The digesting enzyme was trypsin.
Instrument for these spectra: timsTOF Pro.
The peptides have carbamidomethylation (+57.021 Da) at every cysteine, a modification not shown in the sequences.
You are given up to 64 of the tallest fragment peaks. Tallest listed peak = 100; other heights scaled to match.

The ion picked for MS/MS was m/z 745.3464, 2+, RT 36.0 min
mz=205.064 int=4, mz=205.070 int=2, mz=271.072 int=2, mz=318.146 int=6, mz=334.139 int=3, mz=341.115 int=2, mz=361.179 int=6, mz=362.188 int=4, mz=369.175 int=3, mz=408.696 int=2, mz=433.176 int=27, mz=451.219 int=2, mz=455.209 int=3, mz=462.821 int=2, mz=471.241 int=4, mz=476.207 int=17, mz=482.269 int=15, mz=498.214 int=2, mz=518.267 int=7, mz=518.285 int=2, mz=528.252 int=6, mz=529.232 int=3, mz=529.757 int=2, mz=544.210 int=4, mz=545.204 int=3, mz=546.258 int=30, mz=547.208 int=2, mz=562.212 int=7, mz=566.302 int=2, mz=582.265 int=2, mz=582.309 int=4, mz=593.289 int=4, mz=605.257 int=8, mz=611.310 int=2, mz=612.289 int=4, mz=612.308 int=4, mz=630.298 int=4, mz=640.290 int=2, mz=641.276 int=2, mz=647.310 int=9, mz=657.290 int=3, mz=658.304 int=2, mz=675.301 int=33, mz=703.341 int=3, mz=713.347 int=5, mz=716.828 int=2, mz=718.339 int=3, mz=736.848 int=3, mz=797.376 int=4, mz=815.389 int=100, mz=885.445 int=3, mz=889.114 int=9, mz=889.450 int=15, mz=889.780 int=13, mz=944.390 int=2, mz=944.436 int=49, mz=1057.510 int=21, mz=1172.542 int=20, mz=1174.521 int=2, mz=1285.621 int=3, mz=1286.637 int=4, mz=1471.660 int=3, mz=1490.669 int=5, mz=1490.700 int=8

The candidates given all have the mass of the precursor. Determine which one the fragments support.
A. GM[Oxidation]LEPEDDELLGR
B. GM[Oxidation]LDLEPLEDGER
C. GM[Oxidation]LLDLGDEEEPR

Answer B: GM[Oxidation]LDLEPLEDGER. Matched fragment ions of the b and y series: 5 for A, 16 for B and 7 for C.

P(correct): 0.99
Peak labels: 815.389 = y7; 944.436 = y8; 675.301 = b6; 546.258 = b5; 433.176 = b4; 1057.510 = y9; 1172.542 = y10; 476.207 = y4; 647.310 = a6; 605.257 = y5; 518.267 = a5; 528.252 = b5-H2O; 361.179 = y3; 318.146 = b3; 713.347 = prec-CH4SO^2; 797.376 = y7-H2O; 205.064 = b2; 471.241 = LDLE internal; 369.175 = b4-CH4SO; 1285.621 = y11; 657.290 = b6-H2O; 718.339 = y6; 885.445 = b8; 716.828 = y12^2; 641.276 = PLEDGE internal